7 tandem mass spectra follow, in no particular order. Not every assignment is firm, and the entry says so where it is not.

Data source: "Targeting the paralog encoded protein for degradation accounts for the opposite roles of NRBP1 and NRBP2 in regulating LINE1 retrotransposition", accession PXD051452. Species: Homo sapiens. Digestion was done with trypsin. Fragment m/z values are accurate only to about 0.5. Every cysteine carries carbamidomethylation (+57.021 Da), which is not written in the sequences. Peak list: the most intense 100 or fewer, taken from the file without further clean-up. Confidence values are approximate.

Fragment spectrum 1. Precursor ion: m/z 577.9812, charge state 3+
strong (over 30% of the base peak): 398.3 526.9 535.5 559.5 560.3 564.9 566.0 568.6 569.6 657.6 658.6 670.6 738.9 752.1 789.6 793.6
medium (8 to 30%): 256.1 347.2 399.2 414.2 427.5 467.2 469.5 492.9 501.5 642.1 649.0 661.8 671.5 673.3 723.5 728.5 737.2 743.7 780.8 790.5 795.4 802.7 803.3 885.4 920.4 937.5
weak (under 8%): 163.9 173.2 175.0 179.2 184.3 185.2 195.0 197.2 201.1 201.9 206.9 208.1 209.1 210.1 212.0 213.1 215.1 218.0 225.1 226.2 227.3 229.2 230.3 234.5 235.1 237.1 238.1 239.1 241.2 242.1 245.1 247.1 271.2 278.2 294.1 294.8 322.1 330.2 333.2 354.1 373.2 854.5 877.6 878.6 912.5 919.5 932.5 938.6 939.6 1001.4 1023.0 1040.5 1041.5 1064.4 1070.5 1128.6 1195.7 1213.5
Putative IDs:
#1 (+26.02)-GATYGKPVHHGVNQLK - fairly confident
Modified residues: an acetaldehyde adduct on the N-terminus
Identified fragments:
y13 2+	738.9
y14 3+	526.9
y14 2+	789.6
y10 2+	564.9
y7 2+	398.3
y12 2+	657.6
b15 2+	793.6
y8 2+	467.2
b14 2+	737.2
y13 3+	492.9
y7	795.4
b9	937.5
b9 2+	469.5
b13 2+ or a7	673.3
b3	256.1
b9-NH3	920.4
b9 isotope	938.6
b9-H2O	919.5
y8	932.5
b3-H2O	238.1
y2-H2O	242.1
y10	1128.6

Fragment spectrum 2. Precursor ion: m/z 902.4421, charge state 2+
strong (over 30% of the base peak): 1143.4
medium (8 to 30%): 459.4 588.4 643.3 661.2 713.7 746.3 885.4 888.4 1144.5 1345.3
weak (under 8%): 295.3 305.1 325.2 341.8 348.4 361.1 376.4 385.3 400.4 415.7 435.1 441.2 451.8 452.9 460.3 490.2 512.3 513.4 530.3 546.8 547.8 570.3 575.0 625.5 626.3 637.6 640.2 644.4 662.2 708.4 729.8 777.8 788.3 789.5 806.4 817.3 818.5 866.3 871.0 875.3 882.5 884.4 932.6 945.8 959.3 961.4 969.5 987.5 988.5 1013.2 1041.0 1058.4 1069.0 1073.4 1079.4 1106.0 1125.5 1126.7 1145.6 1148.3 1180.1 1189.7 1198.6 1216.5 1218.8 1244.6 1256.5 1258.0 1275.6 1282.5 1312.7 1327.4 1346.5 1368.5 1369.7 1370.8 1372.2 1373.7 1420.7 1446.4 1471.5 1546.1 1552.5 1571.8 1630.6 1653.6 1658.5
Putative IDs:
#1 DW(+3.99)ELLPSAAASAEPQSK - fairly confident
Modified residues: oxidation to kynurenine on W2 | Molecular formula: C78H122N20O29
Identified fragments:
y12	1143.4
b5	661.2
y12 isotope	1144.5
b13	1345.3
b5-H2O	643.3
y5	588.4
y9	888.4
y4	459.4
y7	746.3
b10	1058.4
b3	435.1
b13 isotope	1346.5
b4-H2O	530.3
b9-H2O	969.5
y13	1256.5
b5 isotope	662.2
b5-H2O isotope	644.4
b13-H2O	1327.4
b9	987.5
y4-H2O	441.2
y4 isotope	460.3
y5-H2O	570.3

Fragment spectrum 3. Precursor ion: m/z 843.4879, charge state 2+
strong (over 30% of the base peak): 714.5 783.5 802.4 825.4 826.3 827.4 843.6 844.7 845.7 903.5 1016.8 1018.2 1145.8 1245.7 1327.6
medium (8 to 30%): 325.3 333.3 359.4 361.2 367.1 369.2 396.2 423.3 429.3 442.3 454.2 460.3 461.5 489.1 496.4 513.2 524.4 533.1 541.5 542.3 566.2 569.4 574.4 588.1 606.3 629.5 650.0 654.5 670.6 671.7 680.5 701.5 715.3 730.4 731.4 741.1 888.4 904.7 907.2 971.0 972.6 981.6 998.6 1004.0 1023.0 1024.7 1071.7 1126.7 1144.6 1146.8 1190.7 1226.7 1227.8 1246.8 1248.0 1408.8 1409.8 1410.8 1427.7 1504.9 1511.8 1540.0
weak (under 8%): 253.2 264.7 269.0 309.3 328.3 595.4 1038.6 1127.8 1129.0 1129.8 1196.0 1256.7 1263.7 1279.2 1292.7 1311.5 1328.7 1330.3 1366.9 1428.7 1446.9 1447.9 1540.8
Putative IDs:
#1 (+26.02)-ITSLTQLTDNLTVLK - fairly confident
Modified residues: an acetaldehyde adduct on the N-terminus
Identified fragments:
y7	802.4
y11	1245.7
b7	783.5
b12	1327.6
y9	1016.8
y8	903.5
y3	359.4
b4-H2O	423.3
b13-NH3	1409.8
y10	1144.6
b6 or y6-NH3	670.6
y10-H2O	1126.7
b5-H2O	524.4
b13-NH3 isotope	1410.8
y11 isotope	1246.8
b5	542.3
b14	1540.0
b9-H2O	981.6
b11	1226.7
y9-H2O	998.6
b11 isotope	1227.8
b13-H2O	1408.8
y4	460.3
y4-H2O	442.3
b3	328.3
b12 isotope	1328.7

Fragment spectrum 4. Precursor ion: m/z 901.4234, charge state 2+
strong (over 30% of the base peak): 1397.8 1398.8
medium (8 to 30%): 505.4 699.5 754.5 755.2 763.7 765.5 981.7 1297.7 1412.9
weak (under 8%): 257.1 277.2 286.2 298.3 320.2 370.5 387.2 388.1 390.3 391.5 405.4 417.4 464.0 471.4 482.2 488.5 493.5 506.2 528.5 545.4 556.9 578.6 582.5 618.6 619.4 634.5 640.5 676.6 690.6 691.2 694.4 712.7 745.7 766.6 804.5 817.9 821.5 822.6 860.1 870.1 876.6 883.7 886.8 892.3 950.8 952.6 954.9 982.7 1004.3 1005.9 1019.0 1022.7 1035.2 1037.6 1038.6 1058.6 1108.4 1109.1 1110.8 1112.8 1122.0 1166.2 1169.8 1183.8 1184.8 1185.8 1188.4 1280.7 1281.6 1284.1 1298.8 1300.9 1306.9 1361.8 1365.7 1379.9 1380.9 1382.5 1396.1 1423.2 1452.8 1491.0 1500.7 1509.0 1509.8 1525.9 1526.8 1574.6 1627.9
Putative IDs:
#1 YIQPW(+3.99)ESEFIDSQR - leaning
Identified fragments:
y11	1397.8
y11 isotope	1398.8
y12-H2O 2+	754.5
y12 2+	763.7
y8	981.7
y4	505.4
y11 2+	699.5
b11	1412.9
y6	765.5
b10	1297.7
b6	821.5
y3	390.3
b3	405.4
y8 isotope	982.7
y5	618.6
y6 isotope	766.6
b6-NH3	804.5
b10 isotope	1298.8
y4 isotope	506.2
y7-H2O	876.6
b6 isotope	822.6
y5 isotope	619.4

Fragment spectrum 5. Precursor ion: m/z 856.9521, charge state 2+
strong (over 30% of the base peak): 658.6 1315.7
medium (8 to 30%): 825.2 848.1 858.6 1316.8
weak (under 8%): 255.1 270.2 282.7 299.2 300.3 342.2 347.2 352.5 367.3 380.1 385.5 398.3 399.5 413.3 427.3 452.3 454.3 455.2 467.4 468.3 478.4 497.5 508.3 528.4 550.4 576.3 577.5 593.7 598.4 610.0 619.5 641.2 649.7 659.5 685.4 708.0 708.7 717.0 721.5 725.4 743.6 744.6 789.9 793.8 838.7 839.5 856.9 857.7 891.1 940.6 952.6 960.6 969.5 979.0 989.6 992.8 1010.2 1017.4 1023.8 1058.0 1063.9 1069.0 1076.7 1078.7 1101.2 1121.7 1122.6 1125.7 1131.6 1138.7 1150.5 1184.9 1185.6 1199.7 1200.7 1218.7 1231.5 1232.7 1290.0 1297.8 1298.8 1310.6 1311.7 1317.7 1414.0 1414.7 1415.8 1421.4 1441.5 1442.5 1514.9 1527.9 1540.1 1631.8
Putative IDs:
#1 QGIVPPGLTENELW(+3.99)R - doubtful
Identified fragments:
y11 2+	658.6
y11	1315.7
y11 isotope	1316.8
precursor-H2O 2+	848.1
y12	1414.7
b4	398.3
y12 2+	708.0
b3	299.2
y10 2+	610.0
y9	1121.7
y12 isotope	1415.8
y9 isotope	1122.6

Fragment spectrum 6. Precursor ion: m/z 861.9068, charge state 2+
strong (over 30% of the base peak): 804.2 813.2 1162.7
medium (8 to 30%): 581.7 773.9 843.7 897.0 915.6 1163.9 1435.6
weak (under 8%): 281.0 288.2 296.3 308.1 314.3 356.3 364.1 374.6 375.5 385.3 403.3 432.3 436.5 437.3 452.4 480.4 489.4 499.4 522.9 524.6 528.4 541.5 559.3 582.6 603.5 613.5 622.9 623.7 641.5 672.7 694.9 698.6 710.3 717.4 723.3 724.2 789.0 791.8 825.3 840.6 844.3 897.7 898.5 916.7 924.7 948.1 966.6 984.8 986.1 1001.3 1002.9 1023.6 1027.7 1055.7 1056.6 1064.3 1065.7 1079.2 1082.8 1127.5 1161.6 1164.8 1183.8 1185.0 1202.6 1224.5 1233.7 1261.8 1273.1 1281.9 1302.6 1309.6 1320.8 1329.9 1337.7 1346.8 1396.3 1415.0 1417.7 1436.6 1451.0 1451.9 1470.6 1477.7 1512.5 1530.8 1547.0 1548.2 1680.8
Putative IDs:
#1 LPSGSGAAS(+79.97)PTGSAVDIR - confident
Modified residues: phosphorylation on S9 | Molecular formula: C68H116N21O29P
Identified fragments:
precursor-H3PO4 2+	813.2
y9	915.6
b16	1435.6
b16-H3PO4	1337.7
y2	288.2
y9-H2O	897.7
b9-H3PO4	710.3
b16-H2O	1417.7
y11-H3PO4	1055.7
y10-H2O	1064.3
b16 isotope	1436.6
y7	717.4
b15-H2O	1302.6
b6	499.4
y9 isotope	916.7
y12	1224.5
y11-H3PO4 isotope	1056.6

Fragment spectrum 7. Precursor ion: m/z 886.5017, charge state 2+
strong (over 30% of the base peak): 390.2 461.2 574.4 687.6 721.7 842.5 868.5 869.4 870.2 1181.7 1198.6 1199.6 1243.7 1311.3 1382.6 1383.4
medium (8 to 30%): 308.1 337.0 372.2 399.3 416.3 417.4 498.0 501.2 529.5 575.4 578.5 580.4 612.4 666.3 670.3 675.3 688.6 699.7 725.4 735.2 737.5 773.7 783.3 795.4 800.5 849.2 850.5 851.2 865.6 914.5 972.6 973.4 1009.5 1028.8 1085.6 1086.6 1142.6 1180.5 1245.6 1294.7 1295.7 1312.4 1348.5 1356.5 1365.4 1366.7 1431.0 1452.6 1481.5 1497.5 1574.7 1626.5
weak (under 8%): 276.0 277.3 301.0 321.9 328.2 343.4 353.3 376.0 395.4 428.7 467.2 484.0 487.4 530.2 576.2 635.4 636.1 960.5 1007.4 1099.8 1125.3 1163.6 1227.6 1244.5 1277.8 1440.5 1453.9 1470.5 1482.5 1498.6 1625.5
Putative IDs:
#1 (+42.01)-IFLLTNNNLLLADQK - fairly confident
Modified residues: acetylation on the N-terminus | Molecular formula: C81H134N20O24
Identified fragments:
b12	1382.6
y6	687.6
y4	461.2
b10	1198.6
y5	574.4
y3	390.2
y11	1243.7
b12 isotope	1383.4
b10 isotope	1199.6
b9	1085.6
b11-NH3	1294.7
y8	914.5
y10	1142.6
y5 isotope	575.4
y3-H2O	372.2
y12	1356.5
y7	800.5
b8	972.6
b5-H2O	612.4
y6 isotope	688.6
b4	529.5
a4	501.2
b3	416.3
b11-NH3 isotope	1295.7